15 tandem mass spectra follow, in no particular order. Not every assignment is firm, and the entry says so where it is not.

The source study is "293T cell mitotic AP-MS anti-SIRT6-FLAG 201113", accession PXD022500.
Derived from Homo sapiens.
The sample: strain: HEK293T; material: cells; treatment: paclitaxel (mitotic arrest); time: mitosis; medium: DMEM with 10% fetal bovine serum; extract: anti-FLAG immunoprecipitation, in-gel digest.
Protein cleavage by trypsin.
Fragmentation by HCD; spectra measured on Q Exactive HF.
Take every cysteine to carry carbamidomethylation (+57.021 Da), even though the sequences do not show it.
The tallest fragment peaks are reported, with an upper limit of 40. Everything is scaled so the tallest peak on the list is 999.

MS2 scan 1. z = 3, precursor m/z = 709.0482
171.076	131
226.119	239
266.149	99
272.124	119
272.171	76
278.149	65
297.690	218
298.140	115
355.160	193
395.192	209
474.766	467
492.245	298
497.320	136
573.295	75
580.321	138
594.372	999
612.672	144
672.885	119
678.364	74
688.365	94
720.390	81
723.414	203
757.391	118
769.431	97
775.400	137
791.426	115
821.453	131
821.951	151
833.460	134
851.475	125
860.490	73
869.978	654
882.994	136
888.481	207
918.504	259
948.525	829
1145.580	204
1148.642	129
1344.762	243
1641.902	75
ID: no peptide assigned
Neutral mass: 2124.123 Da

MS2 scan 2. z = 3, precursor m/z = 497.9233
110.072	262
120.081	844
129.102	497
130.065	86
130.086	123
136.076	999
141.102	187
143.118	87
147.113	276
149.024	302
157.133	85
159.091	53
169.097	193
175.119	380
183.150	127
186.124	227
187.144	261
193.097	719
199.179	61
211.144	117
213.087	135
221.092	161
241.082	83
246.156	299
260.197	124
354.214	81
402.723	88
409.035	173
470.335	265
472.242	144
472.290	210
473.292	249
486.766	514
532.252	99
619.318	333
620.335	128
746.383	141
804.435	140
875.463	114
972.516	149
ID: unassigned
Neutral mass: 1490.748 Da

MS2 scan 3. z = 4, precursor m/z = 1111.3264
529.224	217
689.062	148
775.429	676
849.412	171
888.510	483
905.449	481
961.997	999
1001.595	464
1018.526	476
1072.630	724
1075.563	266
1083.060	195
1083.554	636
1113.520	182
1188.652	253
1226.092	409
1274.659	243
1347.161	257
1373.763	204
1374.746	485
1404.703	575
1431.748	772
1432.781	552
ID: none found
Neutral mass: 4441.276 Da

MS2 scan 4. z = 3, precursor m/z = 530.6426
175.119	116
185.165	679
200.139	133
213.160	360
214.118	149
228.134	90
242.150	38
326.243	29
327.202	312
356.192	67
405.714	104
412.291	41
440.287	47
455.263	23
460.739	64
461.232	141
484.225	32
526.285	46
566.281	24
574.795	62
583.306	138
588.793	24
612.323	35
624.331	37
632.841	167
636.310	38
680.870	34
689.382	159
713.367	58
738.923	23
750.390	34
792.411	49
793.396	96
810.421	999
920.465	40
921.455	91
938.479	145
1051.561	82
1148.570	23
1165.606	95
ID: LVVLDYIIRNTDR (0.45)
Neutral mass: 1588.906 Da
Ion assignments: 175.119 is y1; 1165.606 is y9; 583.306 is y9++; 689.382 is y11++; 738.923 is y12++; 213.160 is b2; 1148.570 is y9-NH3; 574.795 is y9-NH3++; 680.870 is y11-NH3++; 185.165 is a2

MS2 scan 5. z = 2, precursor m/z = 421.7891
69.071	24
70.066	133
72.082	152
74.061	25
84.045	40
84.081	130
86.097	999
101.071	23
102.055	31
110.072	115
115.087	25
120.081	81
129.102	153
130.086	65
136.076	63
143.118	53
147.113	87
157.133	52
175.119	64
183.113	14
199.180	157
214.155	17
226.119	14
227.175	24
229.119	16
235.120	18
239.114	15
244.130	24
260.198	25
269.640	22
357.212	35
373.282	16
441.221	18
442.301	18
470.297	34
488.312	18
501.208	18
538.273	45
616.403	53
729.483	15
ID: IIKDILK (0.95)
Matched intensity: 64%
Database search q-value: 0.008
Neutral mass: 841.564 Da
Ion assignments: 147.113 is y1; 260.198 is y2; 373.282 is y3; 488.312 is y4; 616.403 is y5; 729.483 is y6; 227.175 is b2; 470.297 is b4; 129.102 is y1-H2O; 130.086 is y1-NH3; 199.180 is a2; 442.301 is a4; 229.119 is internal DI; 244.130 is internal KD; 357.212 is internal IKD; 84.081 is immonium K-NH3; 86.097 is immonium L/I

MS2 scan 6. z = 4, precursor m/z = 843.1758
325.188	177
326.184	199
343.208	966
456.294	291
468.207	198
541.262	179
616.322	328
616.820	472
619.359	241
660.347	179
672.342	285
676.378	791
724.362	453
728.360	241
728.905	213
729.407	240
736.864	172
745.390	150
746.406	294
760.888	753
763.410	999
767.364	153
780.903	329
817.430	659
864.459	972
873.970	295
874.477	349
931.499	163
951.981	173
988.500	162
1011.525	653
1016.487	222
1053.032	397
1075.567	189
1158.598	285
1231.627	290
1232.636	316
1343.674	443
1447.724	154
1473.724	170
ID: not identified
Neutral mass: 3368.674 Da

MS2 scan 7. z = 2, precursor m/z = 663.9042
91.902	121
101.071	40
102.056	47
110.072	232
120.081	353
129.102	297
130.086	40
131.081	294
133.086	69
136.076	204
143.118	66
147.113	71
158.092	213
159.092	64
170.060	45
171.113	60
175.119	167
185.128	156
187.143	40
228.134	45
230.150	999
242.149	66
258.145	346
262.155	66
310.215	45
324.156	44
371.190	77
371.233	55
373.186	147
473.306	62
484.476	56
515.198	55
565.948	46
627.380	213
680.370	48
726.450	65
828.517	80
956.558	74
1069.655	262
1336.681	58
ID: no peptide assigned
Neutral mass: 1325.794 Da

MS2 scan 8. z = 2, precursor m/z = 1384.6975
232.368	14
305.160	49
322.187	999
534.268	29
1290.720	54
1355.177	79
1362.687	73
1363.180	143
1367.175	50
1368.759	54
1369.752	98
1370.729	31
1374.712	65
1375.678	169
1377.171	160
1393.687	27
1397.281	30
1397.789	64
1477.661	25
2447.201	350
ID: not identified
Neutral mass: 2767.380 Da

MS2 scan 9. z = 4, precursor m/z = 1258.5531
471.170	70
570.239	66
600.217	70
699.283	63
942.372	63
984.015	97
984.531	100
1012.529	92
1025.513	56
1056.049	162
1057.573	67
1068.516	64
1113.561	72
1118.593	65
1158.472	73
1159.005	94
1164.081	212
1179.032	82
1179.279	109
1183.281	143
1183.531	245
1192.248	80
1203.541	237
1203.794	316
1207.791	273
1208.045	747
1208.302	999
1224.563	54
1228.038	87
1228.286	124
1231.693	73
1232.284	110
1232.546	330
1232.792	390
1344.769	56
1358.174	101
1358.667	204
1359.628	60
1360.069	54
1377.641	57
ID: no reliable match
Neutral mass: 5030.183 Da

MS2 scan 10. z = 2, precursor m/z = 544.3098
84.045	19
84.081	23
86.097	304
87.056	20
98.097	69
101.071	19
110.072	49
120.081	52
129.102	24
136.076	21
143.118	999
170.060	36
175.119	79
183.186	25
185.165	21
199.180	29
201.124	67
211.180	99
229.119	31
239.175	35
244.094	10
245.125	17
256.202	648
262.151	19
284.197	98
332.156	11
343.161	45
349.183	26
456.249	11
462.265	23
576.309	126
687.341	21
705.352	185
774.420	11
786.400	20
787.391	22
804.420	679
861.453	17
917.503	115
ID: no peptide assigned
Neutral mass: 1086.605 Da

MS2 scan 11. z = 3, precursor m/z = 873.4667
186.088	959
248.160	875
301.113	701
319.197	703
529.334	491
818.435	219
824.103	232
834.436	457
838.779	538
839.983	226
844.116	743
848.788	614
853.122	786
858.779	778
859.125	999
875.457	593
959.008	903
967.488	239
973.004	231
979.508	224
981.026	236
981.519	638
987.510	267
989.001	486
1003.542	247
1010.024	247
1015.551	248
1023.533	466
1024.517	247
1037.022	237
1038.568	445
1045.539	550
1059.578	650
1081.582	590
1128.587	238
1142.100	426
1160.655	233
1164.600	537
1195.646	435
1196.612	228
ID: no reliable match
Neutral mass: 2617.378 Da

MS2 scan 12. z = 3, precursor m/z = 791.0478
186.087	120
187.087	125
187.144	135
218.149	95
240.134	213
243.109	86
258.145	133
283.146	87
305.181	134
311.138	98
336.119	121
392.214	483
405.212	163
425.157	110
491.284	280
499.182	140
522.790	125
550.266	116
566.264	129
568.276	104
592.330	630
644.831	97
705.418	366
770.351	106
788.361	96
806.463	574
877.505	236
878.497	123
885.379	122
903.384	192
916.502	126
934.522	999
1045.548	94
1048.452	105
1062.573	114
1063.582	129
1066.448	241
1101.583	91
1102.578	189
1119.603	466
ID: no confident match
Neutral mass: 2370.122 Da

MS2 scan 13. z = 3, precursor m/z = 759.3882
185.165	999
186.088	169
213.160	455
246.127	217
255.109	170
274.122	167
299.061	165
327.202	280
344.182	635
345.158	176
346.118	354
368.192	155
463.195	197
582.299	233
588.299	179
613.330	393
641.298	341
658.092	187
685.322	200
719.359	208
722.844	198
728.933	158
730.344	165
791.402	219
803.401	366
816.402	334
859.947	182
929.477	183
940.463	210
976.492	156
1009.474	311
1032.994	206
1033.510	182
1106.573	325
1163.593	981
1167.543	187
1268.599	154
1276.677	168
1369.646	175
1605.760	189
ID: unassigned
Neutral mass: 2275.143 Da

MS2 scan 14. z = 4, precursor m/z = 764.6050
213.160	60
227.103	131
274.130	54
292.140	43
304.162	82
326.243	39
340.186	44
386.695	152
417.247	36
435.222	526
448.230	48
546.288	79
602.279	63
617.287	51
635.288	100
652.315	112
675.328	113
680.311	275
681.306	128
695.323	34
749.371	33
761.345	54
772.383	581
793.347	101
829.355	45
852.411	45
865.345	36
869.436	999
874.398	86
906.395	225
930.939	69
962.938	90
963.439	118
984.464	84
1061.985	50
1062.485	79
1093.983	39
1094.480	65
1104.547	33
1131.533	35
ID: none found
Neutral mass: 3054.391 Da

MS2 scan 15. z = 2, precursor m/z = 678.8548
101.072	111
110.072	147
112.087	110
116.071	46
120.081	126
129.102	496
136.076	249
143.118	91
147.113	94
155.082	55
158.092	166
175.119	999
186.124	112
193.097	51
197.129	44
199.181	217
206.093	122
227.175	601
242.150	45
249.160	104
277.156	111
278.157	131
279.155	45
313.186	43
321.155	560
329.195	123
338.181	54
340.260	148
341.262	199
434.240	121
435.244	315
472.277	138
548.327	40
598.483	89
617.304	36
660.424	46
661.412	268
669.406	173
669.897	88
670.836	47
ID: unassigned
Neutral mass: 1355.695 Da